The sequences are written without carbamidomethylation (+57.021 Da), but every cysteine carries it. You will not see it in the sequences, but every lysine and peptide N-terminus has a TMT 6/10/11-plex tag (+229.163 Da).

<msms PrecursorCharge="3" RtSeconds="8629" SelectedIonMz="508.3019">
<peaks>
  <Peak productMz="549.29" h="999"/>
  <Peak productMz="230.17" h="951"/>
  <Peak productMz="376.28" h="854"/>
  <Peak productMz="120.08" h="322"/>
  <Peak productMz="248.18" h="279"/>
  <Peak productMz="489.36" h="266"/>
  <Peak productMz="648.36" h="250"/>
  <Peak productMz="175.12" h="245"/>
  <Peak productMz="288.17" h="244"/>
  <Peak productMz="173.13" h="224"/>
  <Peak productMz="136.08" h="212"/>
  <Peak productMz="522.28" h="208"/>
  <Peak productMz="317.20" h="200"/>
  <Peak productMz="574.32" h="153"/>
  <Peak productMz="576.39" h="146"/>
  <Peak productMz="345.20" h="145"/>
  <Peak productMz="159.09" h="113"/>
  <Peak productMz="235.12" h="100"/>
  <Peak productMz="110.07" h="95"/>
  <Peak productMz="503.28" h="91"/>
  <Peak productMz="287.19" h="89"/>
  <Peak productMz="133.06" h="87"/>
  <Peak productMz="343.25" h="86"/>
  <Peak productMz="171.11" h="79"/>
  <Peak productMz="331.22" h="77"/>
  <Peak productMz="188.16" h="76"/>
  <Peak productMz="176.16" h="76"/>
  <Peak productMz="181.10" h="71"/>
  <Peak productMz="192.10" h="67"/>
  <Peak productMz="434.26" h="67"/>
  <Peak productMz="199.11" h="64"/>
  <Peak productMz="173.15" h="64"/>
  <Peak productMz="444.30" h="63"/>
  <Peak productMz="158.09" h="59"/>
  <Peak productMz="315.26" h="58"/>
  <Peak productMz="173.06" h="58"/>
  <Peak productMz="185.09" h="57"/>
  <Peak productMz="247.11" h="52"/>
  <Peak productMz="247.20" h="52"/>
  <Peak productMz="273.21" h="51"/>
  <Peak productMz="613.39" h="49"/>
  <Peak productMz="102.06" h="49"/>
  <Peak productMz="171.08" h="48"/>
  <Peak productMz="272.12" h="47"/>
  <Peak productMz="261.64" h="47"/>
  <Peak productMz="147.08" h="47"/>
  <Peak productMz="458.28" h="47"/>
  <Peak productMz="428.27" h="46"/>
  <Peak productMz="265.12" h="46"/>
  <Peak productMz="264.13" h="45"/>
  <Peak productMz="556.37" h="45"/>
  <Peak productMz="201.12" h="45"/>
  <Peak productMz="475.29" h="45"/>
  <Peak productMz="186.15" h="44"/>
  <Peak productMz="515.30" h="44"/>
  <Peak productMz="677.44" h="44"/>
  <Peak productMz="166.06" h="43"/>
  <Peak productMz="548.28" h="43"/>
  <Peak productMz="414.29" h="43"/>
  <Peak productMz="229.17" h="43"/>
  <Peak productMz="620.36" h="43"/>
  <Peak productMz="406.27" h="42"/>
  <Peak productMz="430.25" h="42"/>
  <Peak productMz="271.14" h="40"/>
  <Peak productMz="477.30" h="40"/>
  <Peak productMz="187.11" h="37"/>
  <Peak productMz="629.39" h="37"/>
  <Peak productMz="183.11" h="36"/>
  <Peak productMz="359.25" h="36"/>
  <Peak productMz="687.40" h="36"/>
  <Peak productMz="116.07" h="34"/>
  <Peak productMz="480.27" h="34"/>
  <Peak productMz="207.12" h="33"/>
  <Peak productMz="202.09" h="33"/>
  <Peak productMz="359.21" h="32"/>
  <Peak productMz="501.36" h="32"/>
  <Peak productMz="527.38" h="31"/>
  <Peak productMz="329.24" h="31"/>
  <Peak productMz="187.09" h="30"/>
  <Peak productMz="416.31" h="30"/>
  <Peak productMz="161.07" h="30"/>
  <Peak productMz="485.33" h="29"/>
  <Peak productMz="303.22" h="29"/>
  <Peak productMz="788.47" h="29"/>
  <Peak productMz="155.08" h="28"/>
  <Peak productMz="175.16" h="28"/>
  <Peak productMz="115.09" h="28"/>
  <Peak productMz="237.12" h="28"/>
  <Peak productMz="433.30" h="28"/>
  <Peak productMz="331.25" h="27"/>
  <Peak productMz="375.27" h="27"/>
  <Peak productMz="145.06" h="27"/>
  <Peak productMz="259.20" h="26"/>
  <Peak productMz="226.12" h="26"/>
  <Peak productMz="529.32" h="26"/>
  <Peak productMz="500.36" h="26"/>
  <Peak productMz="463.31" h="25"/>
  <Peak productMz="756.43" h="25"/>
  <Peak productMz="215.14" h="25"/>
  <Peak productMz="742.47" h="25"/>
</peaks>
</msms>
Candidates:
* GFDVPTTSIK (99%)
Formula: C64[13C]8H117N13[15N]2O20; Calculated monoisotopic mass: 1521.8808 Da; Explained intensity: 43%; Cleavages seen: 8 of 9; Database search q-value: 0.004; Taxon: Emiliania huxleyi; Order not shown by the fragments: P5-T6
Peak annotations:
120.08,F immonium
230.17,cleaved tag
259.20,a1
287.19,b1
359.25,y1-NH3
376.28,y1
406.27,a2
434.26,b2
489.36,y2
549.29,b3
576.39,y3
620.36,a4
648.36,b4
677.44,y4

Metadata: The specimen is from Emiliania huxleyi. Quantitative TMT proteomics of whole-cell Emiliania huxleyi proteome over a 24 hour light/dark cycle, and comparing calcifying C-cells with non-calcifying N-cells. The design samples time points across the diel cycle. Protein cleavage by trypsin. Fragmentation was carried out by HCD, with Q Exactive HF as the instrument.